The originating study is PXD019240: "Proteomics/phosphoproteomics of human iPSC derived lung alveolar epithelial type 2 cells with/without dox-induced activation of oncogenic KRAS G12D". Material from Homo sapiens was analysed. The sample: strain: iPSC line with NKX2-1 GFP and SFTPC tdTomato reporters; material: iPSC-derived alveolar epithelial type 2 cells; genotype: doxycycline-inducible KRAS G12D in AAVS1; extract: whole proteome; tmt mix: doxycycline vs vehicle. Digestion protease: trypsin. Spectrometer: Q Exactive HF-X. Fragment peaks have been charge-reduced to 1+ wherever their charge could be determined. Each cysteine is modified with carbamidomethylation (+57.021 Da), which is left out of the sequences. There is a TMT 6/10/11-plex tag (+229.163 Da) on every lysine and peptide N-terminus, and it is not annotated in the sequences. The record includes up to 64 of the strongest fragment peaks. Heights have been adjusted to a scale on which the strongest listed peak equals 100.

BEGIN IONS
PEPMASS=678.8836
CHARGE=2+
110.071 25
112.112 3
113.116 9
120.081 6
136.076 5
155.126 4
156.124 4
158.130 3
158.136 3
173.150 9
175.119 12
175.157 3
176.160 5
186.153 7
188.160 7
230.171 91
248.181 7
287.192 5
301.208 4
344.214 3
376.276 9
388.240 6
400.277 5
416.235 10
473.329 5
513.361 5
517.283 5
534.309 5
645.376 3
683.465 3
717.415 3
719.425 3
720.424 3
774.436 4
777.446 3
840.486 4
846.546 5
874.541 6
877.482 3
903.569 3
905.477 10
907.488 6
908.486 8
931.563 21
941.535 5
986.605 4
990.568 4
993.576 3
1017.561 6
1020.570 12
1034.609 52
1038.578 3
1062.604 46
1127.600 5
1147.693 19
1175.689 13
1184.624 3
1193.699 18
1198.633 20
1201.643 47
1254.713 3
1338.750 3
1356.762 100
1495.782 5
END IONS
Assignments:
- Y immonium, 136.076
- cleaved tag, 230.171
- b1, 287.192
- a2, 388.240
- b2, 416.235
- b3, 517.283
- y5, 840.486
- a4, 846.546
- b4, 874.541
- a5, 903.569
- b5, 931.563
- y6, 941.535
- a6, 1034.609
- b6, 1062.604
- a7, 1147.693
- b7, 1175.689
- precursor, 1356.762
Matches:
  GETKGMIY 0.99
Calculated mass: 1355.7525 Da; Share of listed intensity explained: 55%; Source protein: Proteasome activator complex subunit 1 (PSME1, Q06323); Residues: 242-249; Taxon: Homo sapiens; Measured neutral mass: 1355.753 Da